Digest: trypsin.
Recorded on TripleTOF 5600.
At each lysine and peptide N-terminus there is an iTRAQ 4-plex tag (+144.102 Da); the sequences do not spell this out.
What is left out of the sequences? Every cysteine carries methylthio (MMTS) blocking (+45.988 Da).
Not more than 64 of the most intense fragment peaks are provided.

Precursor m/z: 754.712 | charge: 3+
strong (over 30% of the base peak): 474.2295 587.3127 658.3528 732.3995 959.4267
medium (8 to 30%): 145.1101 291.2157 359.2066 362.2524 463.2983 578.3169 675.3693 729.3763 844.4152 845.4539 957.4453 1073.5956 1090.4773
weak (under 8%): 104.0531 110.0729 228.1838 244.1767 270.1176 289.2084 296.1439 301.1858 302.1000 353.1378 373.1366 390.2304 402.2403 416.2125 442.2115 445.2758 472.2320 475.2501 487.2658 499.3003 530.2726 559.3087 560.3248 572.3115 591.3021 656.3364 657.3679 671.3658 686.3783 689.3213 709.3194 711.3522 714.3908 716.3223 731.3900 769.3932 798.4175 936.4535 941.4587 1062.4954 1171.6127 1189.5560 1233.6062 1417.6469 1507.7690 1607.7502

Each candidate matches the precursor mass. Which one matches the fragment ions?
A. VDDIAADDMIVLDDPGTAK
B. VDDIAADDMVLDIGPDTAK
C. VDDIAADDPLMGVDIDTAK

B, sequence VDDIAADDMVLDIGPDTAK. A count of matched b and y ions gives 13 for A, 18 for B and 12 for C.

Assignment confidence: 99%
Fragment ions: M immonium = 104.0531 | whole tag = 145.1101 | b1 = 244.1767 | y1 = 291.2157 | b2 = 359.2066 | y2 = 362.2524 | internal-AADD = 373.1366 | y3 = 463.2983 | b3 = 474.2295 | y4-H2O = 560.3248 | y4 = 578.3169 | b4 = 587.3127 | y5-H2O = 657.3679 | b5 = 658.3528 | y5 = 675.3693 | y6-H2O = 714.3908 | b6 = 729.3763 | y6 = 732.3995 | b7 = 844.4152 | b8 = 959.4267 | y9 = 1073.5956 | b9 = 1090.4773 | b10 = 1189.5560 | b12 = 1417.6469